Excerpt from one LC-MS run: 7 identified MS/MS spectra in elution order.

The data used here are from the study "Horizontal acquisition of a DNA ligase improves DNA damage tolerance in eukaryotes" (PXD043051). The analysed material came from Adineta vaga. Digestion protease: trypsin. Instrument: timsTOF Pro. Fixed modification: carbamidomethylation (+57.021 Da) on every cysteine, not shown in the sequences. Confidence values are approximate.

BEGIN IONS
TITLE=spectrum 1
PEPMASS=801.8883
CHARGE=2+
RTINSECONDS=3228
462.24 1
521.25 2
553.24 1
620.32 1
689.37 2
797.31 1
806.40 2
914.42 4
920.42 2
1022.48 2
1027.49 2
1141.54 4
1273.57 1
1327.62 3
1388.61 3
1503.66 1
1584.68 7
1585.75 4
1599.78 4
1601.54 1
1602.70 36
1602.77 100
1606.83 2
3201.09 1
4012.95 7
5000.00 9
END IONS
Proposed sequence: RGGINWDDINWEK
ID confidence: 0.90
Peak identities: 1602.77 is parent, 914.42 is b8, 1141.54 is b10, 1327.62 is b11, 689.37 is y5, 1027.49 is b9, 462.24 is y3

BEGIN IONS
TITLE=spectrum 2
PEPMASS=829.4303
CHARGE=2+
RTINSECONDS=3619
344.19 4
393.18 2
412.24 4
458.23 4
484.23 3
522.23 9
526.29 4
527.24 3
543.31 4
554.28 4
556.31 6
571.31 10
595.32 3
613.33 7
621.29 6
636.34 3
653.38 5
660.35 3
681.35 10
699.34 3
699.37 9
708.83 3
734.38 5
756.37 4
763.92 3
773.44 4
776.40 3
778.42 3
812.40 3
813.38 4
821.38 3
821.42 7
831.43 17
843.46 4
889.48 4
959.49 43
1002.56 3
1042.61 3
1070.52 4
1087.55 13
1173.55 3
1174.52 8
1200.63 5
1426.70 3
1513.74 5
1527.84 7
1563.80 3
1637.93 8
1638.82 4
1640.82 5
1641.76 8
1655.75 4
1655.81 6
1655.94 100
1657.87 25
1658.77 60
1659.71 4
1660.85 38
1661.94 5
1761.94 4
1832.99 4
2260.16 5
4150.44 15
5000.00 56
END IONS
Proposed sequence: TLENLQPQLVEMDK
ID confidence: 0.99
Peak identities: 959.49 is y8, 1087.55 is y9, 571.31 is b5, 522.23 is y4, 699.37 is b6, 621.29 is y5, 734.38 is y6, 1200.63 is y10, 1070.52 is y9-NH3, 543.31 is a5, 458.23 is b4, 554.28 is b5-NH3, 344.19 is b3, 778.42 is b7-H2O, 1426.70 is y12-NH3, 393.18 is y3
Looks chimeric with: KPWAGILLYGPPGTGK, charge 2, m/z 827.97; its peaks: 556.31 is y6, 613.33 is y7, 653.38 is b6, 776.40 is y8, 889.48 is y9, 1002.56 is y10, 1042.61 is b9

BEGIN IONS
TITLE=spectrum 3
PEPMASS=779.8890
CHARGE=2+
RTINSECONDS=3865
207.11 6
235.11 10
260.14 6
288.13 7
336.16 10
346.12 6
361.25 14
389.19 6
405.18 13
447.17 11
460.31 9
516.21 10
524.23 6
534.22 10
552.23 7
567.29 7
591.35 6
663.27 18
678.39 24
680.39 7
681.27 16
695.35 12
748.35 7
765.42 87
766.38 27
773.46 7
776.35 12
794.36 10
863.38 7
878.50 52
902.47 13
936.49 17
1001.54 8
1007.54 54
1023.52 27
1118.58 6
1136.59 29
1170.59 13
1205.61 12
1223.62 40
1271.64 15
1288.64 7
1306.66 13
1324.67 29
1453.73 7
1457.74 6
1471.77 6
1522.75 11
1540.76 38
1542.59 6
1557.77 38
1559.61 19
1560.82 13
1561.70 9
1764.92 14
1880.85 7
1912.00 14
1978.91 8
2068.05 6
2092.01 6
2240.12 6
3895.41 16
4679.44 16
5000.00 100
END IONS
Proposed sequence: TWTFSGIAQQYTR
ID confidence: 0.90
Peak identities: 1023.52 is y9, 766.38 is y6, 936.49 is y8, 1271.64 is y11, 1170.59 is y10, 695.35 is y5, 567.29 is y4, 288.13 is b2, 389.19 is b3, 260.14 is a2

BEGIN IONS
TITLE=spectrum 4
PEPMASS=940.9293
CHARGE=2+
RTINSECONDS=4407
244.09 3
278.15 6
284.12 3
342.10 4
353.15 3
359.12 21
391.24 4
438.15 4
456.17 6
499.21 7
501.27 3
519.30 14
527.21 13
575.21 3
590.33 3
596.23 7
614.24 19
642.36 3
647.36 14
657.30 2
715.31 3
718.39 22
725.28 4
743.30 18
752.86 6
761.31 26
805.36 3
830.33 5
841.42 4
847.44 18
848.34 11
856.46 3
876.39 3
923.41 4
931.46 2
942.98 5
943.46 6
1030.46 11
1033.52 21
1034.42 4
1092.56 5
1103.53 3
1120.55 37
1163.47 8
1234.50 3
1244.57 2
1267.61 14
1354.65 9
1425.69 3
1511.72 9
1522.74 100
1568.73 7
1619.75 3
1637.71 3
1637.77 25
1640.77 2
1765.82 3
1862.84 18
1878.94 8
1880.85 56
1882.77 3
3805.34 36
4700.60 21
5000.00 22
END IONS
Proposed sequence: DQDPASFSWEAQQIMK
ID confidence: 0.99
Peak identities: 1522.74 is y13, 1880.85 is parent, 1120.55 is y9, 761.31 is b7, 1637.77 is y14, 718.39 is y6, 359.12 is b3, 1033.52 is y8, 614.24 is b6, 847.44 is y7, 743.30 is b7-H2O, 647.36 is y5, 519.30 is y4, 1267.61 is y10, 527.21 is b5, 848.34 is b8, 1354.65 is y11, 1163.47 is b10, 596.23 is b6-H2O, 499.21 is a5, 456.17 is b4, 752.86 is y13-H2O++, 278.15 is y2, 830.33 is b8-H2O, 342.10 is b3-NH3, 1034.42 is b9, 391.24 is y3, 1619.75 is y14-H2O, 1234.50 is b11, 284.12 is internal-DPA, 244.09 is b2, 1765.82 is y15, 1425.69 is y12

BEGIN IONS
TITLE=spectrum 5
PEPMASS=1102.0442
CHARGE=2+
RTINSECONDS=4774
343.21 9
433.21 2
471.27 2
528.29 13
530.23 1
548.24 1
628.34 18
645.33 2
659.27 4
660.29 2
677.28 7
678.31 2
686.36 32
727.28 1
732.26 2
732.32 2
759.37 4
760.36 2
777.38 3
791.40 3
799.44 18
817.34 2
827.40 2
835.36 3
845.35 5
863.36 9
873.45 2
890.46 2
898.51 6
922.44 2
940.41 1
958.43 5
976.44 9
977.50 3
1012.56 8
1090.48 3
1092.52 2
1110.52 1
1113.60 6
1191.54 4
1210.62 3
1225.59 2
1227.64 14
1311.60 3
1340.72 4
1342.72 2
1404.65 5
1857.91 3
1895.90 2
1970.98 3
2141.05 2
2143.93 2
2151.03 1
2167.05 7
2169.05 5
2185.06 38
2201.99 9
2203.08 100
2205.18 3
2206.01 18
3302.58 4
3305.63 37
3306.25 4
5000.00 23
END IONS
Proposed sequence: MTLSDEWLNTNVLGTGQPAR
ID confidence: 0.99
Peak identities: 2203.08 is parent, 686.36 is y7, 799.44 is y8, 1227.64 is y12, 528.29 is y5, 343.21 is y3, 863.36 is b7, 976.44 is b8, 1012.56 is y10, 677.28 is b6, 1113.60 is y11, 898.51 is y9, 845.35 is b7-H2O, 958.43 is b8-H2O, 1404.65 is b12, 1340.72 is y13, 659.27 is b6-H2O, 1191.54 is b10, 1970.98 is y18, 1090.48 is b9, 1857.91 is y17, 835.36 is a7, 977.50 is y18-NH3++, 1210.62 is y12-NH3, 471.27 is y4, 433.21 is b4, 548.24 is b5, 530.23 is b5-H2O

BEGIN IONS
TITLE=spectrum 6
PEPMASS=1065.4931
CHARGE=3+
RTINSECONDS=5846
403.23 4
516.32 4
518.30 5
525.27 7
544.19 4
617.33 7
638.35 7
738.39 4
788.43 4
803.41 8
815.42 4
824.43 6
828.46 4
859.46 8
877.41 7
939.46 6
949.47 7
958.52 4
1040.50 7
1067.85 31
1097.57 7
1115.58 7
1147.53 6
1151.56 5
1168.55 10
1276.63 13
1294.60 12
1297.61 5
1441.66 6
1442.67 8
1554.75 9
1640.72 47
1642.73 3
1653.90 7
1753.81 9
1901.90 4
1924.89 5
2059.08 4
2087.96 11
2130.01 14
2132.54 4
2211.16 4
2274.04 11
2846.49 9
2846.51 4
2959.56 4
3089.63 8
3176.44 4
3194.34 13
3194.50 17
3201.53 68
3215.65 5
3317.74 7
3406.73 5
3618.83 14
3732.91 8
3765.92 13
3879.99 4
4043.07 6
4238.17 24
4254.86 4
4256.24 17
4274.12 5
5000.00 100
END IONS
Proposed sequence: IYQIQAADDEFFLPDSEDFFWNDLQK
ID confidence: 0.90
Peak identities: 1640.72 is y13, 1294.60 is b11, 1753.81 is y14, 1554.75 is b13, 1442.67 is b12 M+1, 803.41 is y6, 617.33 is y5, 877.41 is y14++, 1147.53 is b10, 1441.66 is b12, 518.30 is b4, 788.43 is b7

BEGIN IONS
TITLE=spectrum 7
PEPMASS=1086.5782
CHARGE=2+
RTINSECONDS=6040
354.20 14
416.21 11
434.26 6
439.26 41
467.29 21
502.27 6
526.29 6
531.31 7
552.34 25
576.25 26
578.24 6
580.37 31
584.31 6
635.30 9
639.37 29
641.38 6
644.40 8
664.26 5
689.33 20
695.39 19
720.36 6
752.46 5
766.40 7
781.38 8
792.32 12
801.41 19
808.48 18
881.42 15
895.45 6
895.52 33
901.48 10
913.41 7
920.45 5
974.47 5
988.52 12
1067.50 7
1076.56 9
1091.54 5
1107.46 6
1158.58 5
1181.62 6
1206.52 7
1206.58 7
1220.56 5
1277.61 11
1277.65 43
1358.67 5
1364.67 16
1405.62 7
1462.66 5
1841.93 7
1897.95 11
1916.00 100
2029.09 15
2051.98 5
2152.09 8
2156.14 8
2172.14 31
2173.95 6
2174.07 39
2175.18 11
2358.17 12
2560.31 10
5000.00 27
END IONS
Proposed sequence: (ac)-TIPIIDLSPLWDSSSTGLSK
ID confidence: 0.99
Peak identities: 1916.00 is y18, 1277.65 is y12, 439.26 is internal-PIID, 895.52 is b8, 2172.14 is parent, 580.37 is b5, 639.37 is internal-PIIDLS, 552.34 is internal-PIIDL, 467.29 is b4, 695.39 is b6, 808.48 is b7, 1364.67 is y13, 881.42 is y9, 2029.09 is y19, 354.20 is b3, 766.40 is y8, 1067.50 is y10
Looks chimeric with: NYDGDVQSDIVAQGYGSLGLMSSVLICPDGK, charge 3, m/z 1086.86; its peaks: 416.21 is y4, 576.25 is y5, 664.26 is b6, 689.33 is y6, 792.32 is b7, 901.48 is y8, 988.52 is y9, 1107.46 is b10, 1206.52 is b11, 1206.58 is y11, 1405.62 is b13, 2152.09 is y21